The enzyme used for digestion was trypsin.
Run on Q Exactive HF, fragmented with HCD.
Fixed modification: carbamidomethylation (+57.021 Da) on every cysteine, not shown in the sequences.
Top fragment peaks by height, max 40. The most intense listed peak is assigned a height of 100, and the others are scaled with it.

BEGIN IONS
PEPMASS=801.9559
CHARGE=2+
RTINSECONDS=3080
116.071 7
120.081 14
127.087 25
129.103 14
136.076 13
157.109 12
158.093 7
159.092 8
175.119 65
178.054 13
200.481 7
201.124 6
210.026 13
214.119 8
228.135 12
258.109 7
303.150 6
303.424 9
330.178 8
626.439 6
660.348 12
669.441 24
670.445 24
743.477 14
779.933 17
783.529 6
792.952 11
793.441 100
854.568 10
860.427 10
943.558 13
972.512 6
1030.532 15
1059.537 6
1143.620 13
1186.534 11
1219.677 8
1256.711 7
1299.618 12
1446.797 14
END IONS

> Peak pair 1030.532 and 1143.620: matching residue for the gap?
The distance between the peaks is 113.088, which fits the residue mass of leucine or isoleucine (L/I), 113.084.

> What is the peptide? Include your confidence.
RNLFEAELGLIATR [99%]

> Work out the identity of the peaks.
y1 = 175.119, y7 = 743.477, y9 = 943.558, y11 = 1219.677, y13 = 1446.797, b5 = 660.348, b7 = 860.427, b9 = 1030.532, b10 = 1143.620, b11 = 1256.711, y1-18 = 157.109, y1-17 = 158.093, y3-17 = 330.178, precursor-18^2+ = 792.952, precursor-17^2+ = 793.441, int(NL) = 228.135, imm. F = 120.081